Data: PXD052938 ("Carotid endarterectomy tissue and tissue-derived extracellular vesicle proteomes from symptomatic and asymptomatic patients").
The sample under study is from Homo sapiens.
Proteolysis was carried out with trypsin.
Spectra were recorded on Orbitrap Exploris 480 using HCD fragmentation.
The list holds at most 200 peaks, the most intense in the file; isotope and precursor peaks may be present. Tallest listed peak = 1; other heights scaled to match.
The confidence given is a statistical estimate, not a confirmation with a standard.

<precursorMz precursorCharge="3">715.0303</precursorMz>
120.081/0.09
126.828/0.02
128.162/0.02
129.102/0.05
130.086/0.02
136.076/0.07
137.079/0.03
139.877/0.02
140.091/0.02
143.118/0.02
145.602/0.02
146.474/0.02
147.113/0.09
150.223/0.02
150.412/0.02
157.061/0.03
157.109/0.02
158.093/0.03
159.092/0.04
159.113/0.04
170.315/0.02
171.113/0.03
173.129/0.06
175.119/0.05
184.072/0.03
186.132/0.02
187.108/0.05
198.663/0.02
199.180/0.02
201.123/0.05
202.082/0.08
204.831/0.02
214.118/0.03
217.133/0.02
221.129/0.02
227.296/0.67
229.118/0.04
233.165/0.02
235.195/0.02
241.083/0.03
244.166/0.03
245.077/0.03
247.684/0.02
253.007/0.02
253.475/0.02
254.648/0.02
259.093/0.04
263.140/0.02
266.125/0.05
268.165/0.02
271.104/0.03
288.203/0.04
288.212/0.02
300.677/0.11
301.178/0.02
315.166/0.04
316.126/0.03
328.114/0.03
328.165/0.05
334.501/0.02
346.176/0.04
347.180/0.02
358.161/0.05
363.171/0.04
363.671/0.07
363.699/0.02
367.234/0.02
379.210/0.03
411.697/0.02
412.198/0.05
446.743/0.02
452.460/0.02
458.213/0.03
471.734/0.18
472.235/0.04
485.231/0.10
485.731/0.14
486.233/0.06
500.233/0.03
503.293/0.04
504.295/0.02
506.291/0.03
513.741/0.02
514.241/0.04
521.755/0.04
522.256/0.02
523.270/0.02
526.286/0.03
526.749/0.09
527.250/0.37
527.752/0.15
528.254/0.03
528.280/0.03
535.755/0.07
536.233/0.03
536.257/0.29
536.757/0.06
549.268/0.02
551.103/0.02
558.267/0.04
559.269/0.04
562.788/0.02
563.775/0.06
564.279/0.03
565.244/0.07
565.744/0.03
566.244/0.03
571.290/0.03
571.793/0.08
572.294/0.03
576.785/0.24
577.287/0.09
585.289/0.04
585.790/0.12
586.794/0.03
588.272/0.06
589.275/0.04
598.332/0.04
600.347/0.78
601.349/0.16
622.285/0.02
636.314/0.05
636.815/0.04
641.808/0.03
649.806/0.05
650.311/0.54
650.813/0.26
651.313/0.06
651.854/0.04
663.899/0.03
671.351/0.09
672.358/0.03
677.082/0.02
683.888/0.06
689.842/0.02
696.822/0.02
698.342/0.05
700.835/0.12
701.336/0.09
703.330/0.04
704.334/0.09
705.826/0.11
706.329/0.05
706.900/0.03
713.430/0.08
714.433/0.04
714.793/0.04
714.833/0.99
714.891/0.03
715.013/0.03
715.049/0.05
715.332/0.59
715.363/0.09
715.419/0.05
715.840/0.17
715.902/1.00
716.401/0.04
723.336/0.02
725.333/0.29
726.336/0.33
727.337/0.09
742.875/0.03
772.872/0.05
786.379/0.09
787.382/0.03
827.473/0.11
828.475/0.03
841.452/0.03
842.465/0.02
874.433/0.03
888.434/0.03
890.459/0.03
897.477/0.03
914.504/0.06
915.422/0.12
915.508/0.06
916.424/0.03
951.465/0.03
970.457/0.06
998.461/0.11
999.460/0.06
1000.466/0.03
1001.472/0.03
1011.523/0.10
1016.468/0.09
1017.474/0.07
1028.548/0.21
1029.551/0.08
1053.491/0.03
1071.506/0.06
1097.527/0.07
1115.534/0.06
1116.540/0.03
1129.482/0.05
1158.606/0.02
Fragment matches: none made
Best hit: none found
Precursor neutral mass: 2142.069 Da